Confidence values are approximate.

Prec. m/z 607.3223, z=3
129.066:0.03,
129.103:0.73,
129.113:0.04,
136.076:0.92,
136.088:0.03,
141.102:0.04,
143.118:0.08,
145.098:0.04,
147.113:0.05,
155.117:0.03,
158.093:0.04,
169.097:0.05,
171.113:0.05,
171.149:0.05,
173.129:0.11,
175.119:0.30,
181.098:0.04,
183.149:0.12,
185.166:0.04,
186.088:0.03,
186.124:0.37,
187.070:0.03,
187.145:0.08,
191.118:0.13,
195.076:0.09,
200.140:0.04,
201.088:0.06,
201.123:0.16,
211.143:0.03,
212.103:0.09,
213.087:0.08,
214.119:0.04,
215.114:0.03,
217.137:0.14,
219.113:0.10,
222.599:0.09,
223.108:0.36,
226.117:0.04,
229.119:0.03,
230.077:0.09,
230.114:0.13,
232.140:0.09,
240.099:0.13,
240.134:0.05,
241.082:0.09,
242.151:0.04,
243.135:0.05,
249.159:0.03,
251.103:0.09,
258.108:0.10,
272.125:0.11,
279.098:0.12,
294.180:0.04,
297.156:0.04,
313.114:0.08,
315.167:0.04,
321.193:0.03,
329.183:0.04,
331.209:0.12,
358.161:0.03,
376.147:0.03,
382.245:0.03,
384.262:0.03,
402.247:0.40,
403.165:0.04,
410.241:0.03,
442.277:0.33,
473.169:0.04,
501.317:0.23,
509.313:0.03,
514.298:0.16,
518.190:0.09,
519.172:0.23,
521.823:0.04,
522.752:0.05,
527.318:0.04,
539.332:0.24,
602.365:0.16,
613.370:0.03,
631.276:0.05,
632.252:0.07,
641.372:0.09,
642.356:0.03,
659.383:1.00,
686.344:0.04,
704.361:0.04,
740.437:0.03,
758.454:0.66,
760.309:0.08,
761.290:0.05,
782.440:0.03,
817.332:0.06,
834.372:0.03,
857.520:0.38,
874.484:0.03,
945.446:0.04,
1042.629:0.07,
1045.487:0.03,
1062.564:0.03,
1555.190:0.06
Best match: QEYDLEGKVVGTVAVGR
Match confidence: 99%
PTMs: none | Elemental formula: C79H130N22O27 | Theoretical neutral mass: 1818.9476 Da | Precursor error: -1.4 ppm | Explained intensity: 62% | Backbone bonds with an ion: 11 of 16 | Neutral mass: 1818.945 Da | Residues whose order the peaks leave open: Q1-E2, Y3-E6, G7-K8
Ion assignments: [(129.11, "imm R"), (136.08, "imm Y"), (143.12, "internal VA-CO"), (158.09, "y1-NH3"), (171.11, "internal VA"), (173.13, "internal TV-CO"), (175.12, "y1"), (186.12, "internal GK"), (187.07, "internal EG"), (201.12, "internal TV"), (215.11, "y2-NH3"), (229.12, "internal DL"), (230.11, "a2"), (232.14, "y2"), (240.10, "b2-H2O"), (241.08, "b2-NH3"), (243.14, "internal LE"), (251.10, "internal YD-CO"), (258.11, "b2"), (279.10, "internal YD"), (297.16, "internal EGK-H2O"), (315.17, "internal EGK"), (321.19, "y7-H2O++"), (329.18, "internal GTVA"), (331.21, "y3"), (358.16, "internal DLE"), (384.26, "internal GKVV"), (402.25, "y4"), (403.17, "b3-H2O"), (501.32, "y5"), (518.19, "b4-H2O"), (519.17, "b4-NH3"), (521.82, "y11++"), (522.75, "b9-H2O++"), (602.37, "y6"), (631.28, "b5-H2O"), (632.25, "b5-NH3"), (641.37, "y7-H2O"), (642.36, "y7-NH3"), (659.38, "y7"), (740.44, "y8-H2O"), (758.45, "y8"), (760.31, "b6-H2O"), (817.33, "b7-H2O"), (857.52, "y9"), (1042.63, "y11"), (1045.49, "b9-NH3")]

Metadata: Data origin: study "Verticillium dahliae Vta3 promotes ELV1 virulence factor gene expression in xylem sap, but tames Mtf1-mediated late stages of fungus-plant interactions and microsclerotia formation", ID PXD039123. Material from Verticillium dahliae JR2 was analysed. Conditions of this sample: strain: JR2; material: mycelium; medium: potato dextrose medium; time: 5 days growth; extract: GFP-Trap pull-down eluate. Proteolysis was carried out with trypsin. Acquired on Q Exactive HF. Multiply charged fragments may be listed at their singly charged m/z, since the data were charge-deconvoluted.